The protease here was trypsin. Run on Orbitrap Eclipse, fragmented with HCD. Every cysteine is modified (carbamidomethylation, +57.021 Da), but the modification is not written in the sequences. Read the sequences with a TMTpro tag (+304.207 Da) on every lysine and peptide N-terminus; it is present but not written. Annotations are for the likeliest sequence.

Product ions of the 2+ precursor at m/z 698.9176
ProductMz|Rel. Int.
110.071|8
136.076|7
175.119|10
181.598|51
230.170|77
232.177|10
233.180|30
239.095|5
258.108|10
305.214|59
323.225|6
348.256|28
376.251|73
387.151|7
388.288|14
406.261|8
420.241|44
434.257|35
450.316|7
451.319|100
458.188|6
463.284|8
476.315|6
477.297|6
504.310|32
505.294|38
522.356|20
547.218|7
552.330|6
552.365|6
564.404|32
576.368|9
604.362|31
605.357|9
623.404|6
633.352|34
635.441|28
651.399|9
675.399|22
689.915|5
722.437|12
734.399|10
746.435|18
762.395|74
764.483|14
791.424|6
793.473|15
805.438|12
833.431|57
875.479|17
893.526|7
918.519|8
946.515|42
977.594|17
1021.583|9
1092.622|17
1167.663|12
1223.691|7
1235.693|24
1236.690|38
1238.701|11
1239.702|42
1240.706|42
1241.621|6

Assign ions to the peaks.
451.319 is y1+; 522.356 is y2+; 651.399 is y3+; 722.437 is y4+; 793.473 is y5+; 434.257 is b1+; 505.294 is b2+; 604.362 is b3+; 675.399 is b4+; 746.435 is b5+; 875.479 is b6+; 946.515 is b7+; 406.261 is a1+; 477.297 is a2+; 576.368 is a3+; 918.519 is a7+; 689.915 is prec-H2O++; 305.214 is intact tag

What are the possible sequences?
- EAVAAEAK (prob. 99%)

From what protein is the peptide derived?
High mobility group nucleosome-binding domain-containing protein 5 (Hmgn5, Q9JL35), residues 114 to 121.

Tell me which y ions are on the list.
y1, y2, y3, y4 and y5.

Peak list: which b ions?
b1, b2, b3, b4, b5, b6 and b7.